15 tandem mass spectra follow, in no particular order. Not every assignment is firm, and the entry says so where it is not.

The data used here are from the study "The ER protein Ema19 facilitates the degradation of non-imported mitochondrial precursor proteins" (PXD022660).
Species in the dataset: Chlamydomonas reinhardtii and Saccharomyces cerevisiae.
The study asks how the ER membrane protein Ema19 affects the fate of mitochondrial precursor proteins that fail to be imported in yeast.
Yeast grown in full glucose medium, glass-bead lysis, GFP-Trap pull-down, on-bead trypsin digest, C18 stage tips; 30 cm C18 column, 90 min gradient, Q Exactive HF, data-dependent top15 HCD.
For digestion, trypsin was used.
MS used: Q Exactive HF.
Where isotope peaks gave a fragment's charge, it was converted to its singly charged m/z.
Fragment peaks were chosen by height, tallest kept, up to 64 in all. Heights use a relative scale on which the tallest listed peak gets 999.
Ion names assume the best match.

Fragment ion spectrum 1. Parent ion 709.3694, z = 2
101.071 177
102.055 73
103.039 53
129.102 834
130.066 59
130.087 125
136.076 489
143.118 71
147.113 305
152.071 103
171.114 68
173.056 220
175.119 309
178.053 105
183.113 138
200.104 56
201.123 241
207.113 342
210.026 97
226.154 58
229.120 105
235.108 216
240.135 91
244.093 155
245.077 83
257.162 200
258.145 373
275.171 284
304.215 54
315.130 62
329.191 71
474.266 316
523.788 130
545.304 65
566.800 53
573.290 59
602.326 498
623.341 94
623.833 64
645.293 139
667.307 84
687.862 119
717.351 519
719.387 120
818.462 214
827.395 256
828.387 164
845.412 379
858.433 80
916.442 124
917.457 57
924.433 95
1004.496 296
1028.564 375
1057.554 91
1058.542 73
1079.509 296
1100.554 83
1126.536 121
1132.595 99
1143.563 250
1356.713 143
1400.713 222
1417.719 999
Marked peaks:
147.113 → y1 +K
275.171 → y2 +Q
1004.496 → y8
1132.595 → y9 +K
566.800 → y9++
623.341 → y10++ +I
173.056 → b1 +(+43.01)-E
1143.563 → b9
129.102 → y1-H2O
130.087 → y1-NH3
257.162 → y2-H2O
1126.536 → b9-NH3
258.145 → a2
1417.719 → parent
101.071 → Imm-Q
102.055 → Imm-E
Likeliest peptide: (+43.01)-EIKTERVEDQK, probability 85%
Modified residues: carbamylation on the N-terminus | Source protein: Large ribosomal subunit protein eL6B (RPL6B, P05739) | Protein positions: 129-139 | Measured neutral mass: 1416.724 Da

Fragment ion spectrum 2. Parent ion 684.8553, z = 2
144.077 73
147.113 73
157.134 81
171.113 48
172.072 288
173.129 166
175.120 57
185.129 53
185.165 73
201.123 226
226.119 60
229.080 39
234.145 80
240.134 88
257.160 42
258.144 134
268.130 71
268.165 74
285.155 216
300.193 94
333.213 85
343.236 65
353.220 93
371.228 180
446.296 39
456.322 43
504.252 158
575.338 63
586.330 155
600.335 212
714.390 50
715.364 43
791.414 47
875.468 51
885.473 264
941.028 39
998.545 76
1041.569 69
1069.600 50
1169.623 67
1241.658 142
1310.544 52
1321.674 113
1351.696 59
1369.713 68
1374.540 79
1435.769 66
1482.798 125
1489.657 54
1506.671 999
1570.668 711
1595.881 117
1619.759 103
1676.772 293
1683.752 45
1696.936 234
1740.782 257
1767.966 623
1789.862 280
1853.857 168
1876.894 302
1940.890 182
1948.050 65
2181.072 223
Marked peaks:
147.113 → y1 +K
234.145 → y2 +S
333.213 → y3 +V
446.296 → y4 +I
575.338 → y5 +E
1169.623 → y10
Likeliest peptide: QAEKEAHEIVSK, probability 60% or GGGGRAGGGRAGGGPAR as its M+1 isotope, probability 5%
Measured neutral mass: 1367.696 Da

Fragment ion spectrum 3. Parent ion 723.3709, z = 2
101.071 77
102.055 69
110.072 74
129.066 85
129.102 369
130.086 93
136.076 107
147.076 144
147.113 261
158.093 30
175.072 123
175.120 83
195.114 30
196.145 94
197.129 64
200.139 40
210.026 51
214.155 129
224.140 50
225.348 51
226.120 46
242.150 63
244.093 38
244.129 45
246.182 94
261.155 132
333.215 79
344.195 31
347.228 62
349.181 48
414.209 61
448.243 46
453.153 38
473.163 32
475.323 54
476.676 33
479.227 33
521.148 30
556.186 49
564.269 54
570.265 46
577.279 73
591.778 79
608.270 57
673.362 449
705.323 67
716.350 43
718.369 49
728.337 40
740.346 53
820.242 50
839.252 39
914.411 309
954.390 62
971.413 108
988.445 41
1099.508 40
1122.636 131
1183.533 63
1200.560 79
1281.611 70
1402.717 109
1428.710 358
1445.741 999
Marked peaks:
147.113 → y1 +K
246.182 → y2 +V
347.228 → y3 +T
475.323 → y4 +K
414.209 → b3 +(+43.01)-RVD
728.337 → b7
971.413 → b9 +QD
1099.508 → b10 +K
1200.560 → b11 +T
129.102 → y1-H2O
130.086 → y1-NH3
954.390 → b9-NH3
1183.533 → b11-NH3
591.778 → b11-H2O++
1281.611 → b12-H2O
1445.741 → parent
101.071 → Imm-Q
102.055 → Imm-E
Likeliest peptide: (+43.01)-RVDEGGAQDKTVK, probability 70%
Measured neutral mass: 1444.727 Da

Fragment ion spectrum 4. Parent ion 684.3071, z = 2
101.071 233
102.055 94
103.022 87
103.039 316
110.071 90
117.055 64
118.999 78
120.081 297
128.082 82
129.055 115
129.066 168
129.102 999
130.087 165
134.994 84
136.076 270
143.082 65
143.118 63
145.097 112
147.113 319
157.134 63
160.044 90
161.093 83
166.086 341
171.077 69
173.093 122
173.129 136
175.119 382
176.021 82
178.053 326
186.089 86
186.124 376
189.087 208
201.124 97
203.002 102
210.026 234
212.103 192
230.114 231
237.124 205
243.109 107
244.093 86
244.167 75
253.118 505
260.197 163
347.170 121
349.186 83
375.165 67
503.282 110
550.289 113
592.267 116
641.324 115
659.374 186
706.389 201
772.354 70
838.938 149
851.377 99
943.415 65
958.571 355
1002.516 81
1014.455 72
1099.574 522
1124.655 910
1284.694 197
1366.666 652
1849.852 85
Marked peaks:
166.086 → y1 +F
253.118 → y2 +S
772.354 → b8
943.415 → b10 +NG
1014.455 → b11 +A
129.102 → a2
102.055 → Imm-E
120.081 → Imm-F
Likeliest peptide: VGKGDDEANGATSF, probability 80%
Measured neutral mass: 1366.600 Da

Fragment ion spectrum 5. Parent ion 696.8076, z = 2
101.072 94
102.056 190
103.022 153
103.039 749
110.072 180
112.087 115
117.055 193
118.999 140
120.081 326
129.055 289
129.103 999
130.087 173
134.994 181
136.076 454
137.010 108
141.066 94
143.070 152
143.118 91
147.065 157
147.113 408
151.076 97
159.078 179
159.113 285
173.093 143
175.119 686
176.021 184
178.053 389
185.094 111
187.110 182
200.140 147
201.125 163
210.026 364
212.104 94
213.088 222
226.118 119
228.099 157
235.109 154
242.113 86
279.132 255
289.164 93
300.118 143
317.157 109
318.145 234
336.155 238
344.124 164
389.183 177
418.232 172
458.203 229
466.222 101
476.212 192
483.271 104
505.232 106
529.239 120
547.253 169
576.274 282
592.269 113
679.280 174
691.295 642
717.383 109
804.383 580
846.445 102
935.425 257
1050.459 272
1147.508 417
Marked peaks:
175.119 → y1 +R
289.164 → y2 +N
576.274 → y5 +SAE
691.295 → y6 +D
804.383 → y7 +I
935.425 → y8 +M
1050.459 → y9 +D
1147.508 → y10 +P
159.078 → b2 +GT
141.066 → b2-H2O
228.099 → b3-H2O
300.118 → internal SPD
102.056 → Imm-E
112.087 → Imm-R-NH3
Likeliest peptide: GTSPDMIDSAENR, probability 99%
Modified residues: none | Source protein: Multifunctional protein URA2 (URA2, P07259) | Protein positions: 1083-1095 | Measured neutral mass: 1391.601 Da | Specificity: one end was not made by the enzyme

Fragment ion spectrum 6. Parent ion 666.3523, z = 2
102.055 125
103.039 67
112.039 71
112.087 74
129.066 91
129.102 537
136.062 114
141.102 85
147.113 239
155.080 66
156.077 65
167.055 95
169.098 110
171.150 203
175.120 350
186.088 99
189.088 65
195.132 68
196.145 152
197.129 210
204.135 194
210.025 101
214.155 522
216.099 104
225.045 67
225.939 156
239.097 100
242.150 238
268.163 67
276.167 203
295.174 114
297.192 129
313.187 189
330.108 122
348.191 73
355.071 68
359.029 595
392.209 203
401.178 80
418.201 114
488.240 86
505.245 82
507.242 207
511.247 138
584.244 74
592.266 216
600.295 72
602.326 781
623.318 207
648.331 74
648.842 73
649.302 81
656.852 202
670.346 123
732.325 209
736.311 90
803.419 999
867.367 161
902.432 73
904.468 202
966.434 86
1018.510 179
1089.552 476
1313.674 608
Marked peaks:
147.113 → y1 +K
204.135 → y2 +G
392.209 → y4 +ST
507.242 → y5 +D
803.419 → y8 +PAK
904.468 → y9 +T
1018.510 → y10 +N
1089.552 → y11 +A
242.150 → b2 +QL
313.187 → b3 +A
129.102 → y1-H2O
295.174 → b3-H2O
511.247 → b5-NH3
505.245 → b10-NH3++
214.155 → a2
656.852 → parent-H2O++
297.192 → internal PAK
600.295 → internal PAKDST
Likeliest peptide: QLANTPAKDSTGK as its M+1 isotope, probability 99%
Modified residues: none | Source protein: Heat shock protein 26 (HSP26, P15992) | Protein positions: 38-50 | Measured neutral mass: 1330.690 Da (M+1 peak)

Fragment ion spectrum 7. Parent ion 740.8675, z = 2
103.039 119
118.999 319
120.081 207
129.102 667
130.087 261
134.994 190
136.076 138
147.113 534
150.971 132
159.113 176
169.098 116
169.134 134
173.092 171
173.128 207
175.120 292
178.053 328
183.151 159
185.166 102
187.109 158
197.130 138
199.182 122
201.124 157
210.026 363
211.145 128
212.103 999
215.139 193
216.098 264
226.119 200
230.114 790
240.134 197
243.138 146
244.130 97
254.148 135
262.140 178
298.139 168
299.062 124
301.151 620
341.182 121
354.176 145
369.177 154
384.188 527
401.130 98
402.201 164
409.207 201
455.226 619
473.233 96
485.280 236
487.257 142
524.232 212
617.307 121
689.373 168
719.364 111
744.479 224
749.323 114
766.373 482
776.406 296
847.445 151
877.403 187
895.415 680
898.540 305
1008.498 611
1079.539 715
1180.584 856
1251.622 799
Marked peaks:
147.113 → y1 +K
262.140 → y2 +D
409.207 → y3 +F
524.232 → y4 +D
766.373 → y6 +NK
895.415 → y7 +E
1008.498 → y8 +I
1079.539 → y9 +A
1180.584 → y10 +T
1251.622 → y11 +A
230.114 → b2 +(+43.01)-SV
301.151 → b3 +A
402.201 → b4 +T
473.233 → b5 +A
129.102 → y1-H2O
130.087 → y1-NH3
244.130 → y2-H2O
877.403 → y7-H2O
617.307 → y11-H2O++
212.103 → b2-H2O
384.188 → b4-H2O
455.226 → b5-H2O
173.092 → internal AT
120.081 → Imm-F
Likeliest peptide: (+43.01)-SVATAIENKDFDK, probability 90%
Modified residues: carbamylation on the N-terminus | Source protein: ATP-dependent 6-phosphofructokinase subunit alpha (PFK1, P16861) | Protein positions: 547-559 | Measured neutral mass: 1479.720 Da

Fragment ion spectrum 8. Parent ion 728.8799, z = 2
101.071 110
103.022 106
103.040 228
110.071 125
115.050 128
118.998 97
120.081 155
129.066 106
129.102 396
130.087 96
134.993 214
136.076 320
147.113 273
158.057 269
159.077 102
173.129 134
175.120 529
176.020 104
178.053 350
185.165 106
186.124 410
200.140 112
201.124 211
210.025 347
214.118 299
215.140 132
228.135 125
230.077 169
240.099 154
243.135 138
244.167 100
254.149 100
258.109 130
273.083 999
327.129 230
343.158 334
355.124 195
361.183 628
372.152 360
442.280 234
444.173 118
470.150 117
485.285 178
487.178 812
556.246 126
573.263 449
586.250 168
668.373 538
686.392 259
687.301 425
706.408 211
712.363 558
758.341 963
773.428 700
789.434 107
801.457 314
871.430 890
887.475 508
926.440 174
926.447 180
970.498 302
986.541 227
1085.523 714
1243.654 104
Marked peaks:
175.120 → y1 +R
442.280 → y4 +PGL
773.428 → y7 +PYA
887.475 → y8 +N
986.541 → y9 +V
1243.654 → y11 +EQ
214.118 → b2 +NV
343.158 → b3 +E
926.440 → b8-H2O
186.124 → a2
101.071 → Imm-Q
136.076 → Imm-Y
Likeliest peptide: NVEQVNPYAPGLR, probability 99%
Modified residues: none | Source protein: 1,3-beta-glucan synthase component FKS1 (FKS1, P38631) | Protein positions: 1126-1138 | Measured neutral mass: 1455.745 Da | Specificity: one end was not made by the enzyme

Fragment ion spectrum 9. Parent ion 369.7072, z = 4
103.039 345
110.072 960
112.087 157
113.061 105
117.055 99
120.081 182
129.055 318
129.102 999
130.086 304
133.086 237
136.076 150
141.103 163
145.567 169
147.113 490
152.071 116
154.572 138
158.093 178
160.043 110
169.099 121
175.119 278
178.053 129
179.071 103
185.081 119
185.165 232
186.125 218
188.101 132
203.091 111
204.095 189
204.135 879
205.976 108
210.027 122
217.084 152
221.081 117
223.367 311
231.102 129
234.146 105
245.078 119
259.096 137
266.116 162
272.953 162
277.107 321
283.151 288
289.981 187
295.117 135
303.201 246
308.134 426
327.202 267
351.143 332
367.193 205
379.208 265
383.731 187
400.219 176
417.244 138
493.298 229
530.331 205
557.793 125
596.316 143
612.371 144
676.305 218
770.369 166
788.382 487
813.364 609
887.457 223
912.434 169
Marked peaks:
147.113 → y1 +K
204.135 → y2 +G
303.201 → y3 +V
417.244 → y4 +N
530.331 → y5 +I
383.731 → y7++ +HV
129.102 → y1-H2O
130.086 → y1-NH3
186.125 → y2-H2O
400.219 → y4-NH3
612.371 → y6-NH3
158.093 → a2
327.202 → internal VIN
110.072 → Imm-H
112.087 → Imm-R-NH3
Likeliest peptide: NARPDGVHVINVGK, probability 90%
Modified residues: none | Measured neutral mass: 1474.800 Da | Specificity: one end was not made by the enzyme

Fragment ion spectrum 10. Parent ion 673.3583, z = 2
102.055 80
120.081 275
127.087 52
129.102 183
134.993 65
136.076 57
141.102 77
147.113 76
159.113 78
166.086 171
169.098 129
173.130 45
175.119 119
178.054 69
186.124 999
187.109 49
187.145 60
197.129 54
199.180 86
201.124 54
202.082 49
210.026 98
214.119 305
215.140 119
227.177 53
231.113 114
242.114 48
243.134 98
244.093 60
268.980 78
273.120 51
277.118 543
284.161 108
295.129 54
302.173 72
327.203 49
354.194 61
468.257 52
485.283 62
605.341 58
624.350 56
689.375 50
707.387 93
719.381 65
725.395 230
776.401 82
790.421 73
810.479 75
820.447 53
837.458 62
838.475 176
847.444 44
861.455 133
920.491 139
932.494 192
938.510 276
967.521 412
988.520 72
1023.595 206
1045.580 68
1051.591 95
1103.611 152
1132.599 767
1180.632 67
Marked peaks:
166.086 → y1 +F
295.129 → y2 +E
1132.599 → y10
214.119 → b2 +NV
837.458 → b8
938.510 → b9 +T
1051.591 → b10 +I
1180.632 → b11 +E
277.118 → y2-H2O
920.491 → b9-H2O
186.124 → a2
1023.595 → a10
173.130 → internal VT-CO
187.145 → internal TI-CO
197.129 → internal VP
201.124 → internal VT
215.140 → internal TI
243.134 → internal IE
468.257 → internal PVRD
624.350 → internal PVRDGV
102.055 → Imm-E
120.081 → Imm-F
Likeliest peptide: NVPVRDGVTIEF, probability 70%
Measured neutral mass: 1344.702 Da

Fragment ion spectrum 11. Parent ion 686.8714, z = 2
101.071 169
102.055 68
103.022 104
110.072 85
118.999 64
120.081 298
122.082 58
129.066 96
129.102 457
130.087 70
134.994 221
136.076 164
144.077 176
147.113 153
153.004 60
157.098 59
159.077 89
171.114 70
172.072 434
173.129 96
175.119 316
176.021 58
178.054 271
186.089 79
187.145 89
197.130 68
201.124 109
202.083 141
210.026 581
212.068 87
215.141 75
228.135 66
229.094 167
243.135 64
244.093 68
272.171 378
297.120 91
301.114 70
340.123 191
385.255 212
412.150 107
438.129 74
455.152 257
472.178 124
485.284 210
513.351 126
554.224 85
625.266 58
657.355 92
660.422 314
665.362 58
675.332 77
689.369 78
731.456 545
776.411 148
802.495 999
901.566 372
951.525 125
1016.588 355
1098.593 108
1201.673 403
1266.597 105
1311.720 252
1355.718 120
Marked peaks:
175.119 → y1 +R
272.171 → y2 +P
385.255 → y3 +L
513.351 → y4 +K
660.422 → y5 +F
731.456 → y6 +A
802.495 → y7 +A
901.566 → y8 +V
1016.588 → y9 +D
1201.673 → y11 +GQ
172.072 → b1 +(+43.01)-Q
229.094 → b2 +G
472.178 → b4 +QD
212.068 → b2-NH3
340.123 → b3-NH3
455.152 → b4-NH3
554.224 → b5-NH3
144.077 → a1
171.114 → internal VA
186.089 → internal GQ
244.093 → internal QD
301.114 → internal GQD
101.071 → Imm-Q
120.081 → Imm-F
Likeliest peptide: (+43.01)-QGQDVAAFKLPR, probability 70%
Measured neutral mass: 1371.728 Da

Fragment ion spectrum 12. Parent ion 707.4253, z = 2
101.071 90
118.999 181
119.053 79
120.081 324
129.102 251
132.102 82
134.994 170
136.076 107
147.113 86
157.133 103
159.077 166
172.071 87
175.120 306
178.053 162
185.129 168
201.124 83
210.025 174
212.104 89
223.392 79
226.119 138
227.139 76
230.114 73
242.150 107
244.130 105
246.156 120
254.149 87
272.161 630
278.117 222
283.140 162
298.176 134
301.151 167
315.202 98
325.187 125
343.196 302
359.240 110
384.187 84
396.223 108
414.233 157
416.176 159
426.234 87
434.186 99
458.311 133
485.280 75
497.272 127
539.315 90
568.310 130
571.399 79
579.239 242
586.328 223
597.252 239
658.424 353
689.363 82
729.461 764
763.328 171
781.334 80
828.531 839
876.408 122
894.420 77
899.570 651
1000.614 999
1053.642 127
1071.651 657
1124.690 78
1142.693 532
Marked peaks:
175.120 → y1 +R
246.156 → y2 +A
359.240 → y3 +L
458.311 → y4 +V
571.399 → y5 +L
658.424 → y6 +S
729.461 → y7 +A
828.531 → y8 +V
899.570 → y9 +A
1000.614 → y10 +T
1071.651 → y11 +A
1142.693 → y12 +A
159.077 → b2 +SA
272.161 → b3 +I
343.196 → b4 +A
414.233 → b5 +A
586.328 → b7 +TA
1053.642 → y11-H2O
1124.690 → y12-H2O
254.149 → b3-H2O
325.187 → b4-H2O
396.223 → b5-H2O
497.272 → b6-H2O
568.310 → b7-H2O
315.202 → a4
157.133 → internal AI-CO
185.129 → internal AI
201.124 → internal SL
226.119 → internal AAT-H2O
242.150 → internal AVA
244.130 → internal AAT
Likeliest peptide: SAIAATAVASLVLAR, probability 99%
Modified residues: none | Measured neutral mass: 1412.836 Da | Specificity: one end was not made by the enzyme

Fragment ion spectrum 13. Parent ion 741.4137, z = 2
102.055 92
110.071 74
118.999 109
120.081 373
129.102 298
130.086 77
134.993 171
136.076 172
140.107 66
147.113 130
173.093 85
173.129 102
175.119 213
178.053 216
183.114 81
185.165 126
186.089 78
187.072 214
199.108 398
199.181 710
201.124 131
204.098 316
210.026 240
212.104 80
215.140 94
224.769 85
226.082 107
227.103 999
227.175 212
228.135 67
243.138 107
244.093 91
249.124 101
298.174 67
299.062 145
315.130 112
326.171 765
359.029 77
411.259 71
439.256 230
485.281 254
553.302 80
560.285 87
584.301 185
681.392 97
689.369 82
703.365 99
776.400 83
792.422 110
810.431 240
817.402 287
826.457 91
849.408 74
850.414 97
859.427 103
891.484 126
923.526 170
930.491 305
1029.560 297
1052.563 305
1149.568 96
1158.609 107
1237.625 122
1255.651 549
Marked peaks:
204.098 → y2 +NA
703.365 → y6
817.402 → y7 +N
930.491 → y8 +I
1029.560 → y9 +V
1158.609 → y10 +E
1255.651 → y11 +P
227.175 → b2 +LI
186.089 → y2-H2O
187.072 → y2-NH3
315.130 → y3-H2O
1237.625 → y11-H2O
199.181 → a2
326.171 → internal PEV
439.256 → internal IPEV
553.302 → internal PEVIN
681.392 → internal PEVINK
102.055 → Imm-E
Likeliest peptide: LIPEVINKEIENA, probability 98%
Modified residues: none | Measured neutral mass: 1480.813 Da | Specificity: one end was not made by the enzyme

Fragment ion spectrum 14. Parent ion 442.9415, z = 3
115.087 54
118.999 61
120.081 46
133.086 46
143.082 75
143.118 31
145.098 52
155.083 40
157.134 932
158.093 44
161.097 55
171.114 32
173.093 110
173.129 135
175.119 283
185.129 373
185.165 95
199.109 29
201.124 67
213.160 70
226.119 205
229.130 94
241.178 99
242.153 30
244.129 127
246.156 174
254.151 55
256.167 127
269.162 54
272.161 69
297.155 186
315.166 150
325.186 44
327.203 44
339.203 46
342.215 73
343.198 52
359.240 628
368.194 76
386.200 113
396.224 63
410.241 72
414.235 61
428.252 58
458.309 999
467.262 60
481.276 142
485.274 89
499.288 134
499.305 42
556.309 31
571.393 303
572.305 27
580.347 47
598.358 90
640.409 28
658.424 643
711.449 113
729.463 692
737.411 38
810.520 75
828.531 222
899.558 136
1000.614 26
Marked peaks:
175.119 → y1 +R
246.156 → y2 +A
359.240 → y3 +L
458.309 → y4 +V
571.393 → y5 +L
658.424 → y6 +S
729.463 → y7 +A
828.531 → y8 +V
1000.614 → y10 +TA
185.129 → b2 +AI
256.167 → b3 +A
327.203 → b4 +A
428.252 → b5 +T
499.288 → b6 +A
598.358 → b7 +V
158.093 → y1-NH3
229.130 → y2-NH3
342.215 → y3-NH3
640.409 → y6-H2O
711.449 → y7-H2O
810.520 → y8-H2O
410.241 → b5-H2O
481.276 → b6-H2O
580.347 → b7-H2O
157.134 → a2
115.087 → internal AA-CO
143.082 → internal AA
143.118 → internal AV-CO
145.098 → internal AT-CO
155.083 → internal AT-H2O
171.114 → internal AV
173.093 → internal AT
173.129 → internal SL-CO
185.165 → internal LV-CO
201.124 → internal SL
213.160 → internal LV
226.119 → internal AAT-H2O
244.129 → internal AAT
254.151 → internal TAV-H2O
272.161 → internal TAV
315.166 → internal AATA
343.198 → internal ATAV
Likeliest peptide: AIAATAVASLVLAR, probability 99%
Modified residues: none | Measured neutral mass: 1325.803 Da | Specificity: one end was not made by the enzyme

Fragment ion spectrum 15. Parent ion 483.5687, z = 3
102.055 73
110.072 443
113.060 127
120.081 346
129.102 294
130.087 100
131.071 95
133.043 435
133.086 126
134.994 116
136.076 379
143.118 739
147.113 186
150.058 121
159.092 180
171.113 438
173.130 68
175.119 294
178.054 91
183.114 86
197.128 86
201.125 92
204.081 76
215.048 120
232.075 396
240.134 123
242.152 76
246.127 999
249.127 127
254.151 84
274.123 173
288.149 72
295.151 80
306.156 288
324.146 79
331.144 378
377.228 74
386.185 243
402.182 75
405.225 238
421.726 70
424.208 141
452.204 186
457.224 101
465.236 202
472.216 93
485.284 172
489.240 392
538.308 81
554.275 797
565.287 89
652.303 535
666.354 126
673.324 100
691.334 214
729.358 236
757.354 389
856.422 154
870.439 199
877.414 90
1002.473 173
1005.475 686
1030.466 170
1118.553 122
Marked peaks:
150.058 → y1 +M
249.127 → y2 +V
386.185 → y3 +H
457.224 → y4 +A
554.275 → y5 +P
691.334 → y6 +H
877.414 → y7 +W
1005.475 → y9 +GA
1118.553 → y10 +I
171.113 → b2 +VA
331.144 → b3 +C(+57.02)
143.118 → a2
242.152 → internal IGA
306.156 → internal HPA
402.182 → internal AC(+57.02)IG
405.225 → internal PAHV
452.204 → internal GAWH
110.072 → Imm-H
133.043 → Imm-C(cam)
159.092 → Imm-W
Likeliest peptide: VAC(+57.02)IGAWHPAHVM, probability 99%
Modified residues: carbamidomethylation on C3 | Source protein: Large ribosomal subunit protein uL3 (RPL3, P14126) | Protein positions: 249-261 | Measured neutral mass: 1447.684 Da | Specificity: one end was not made by the enzyme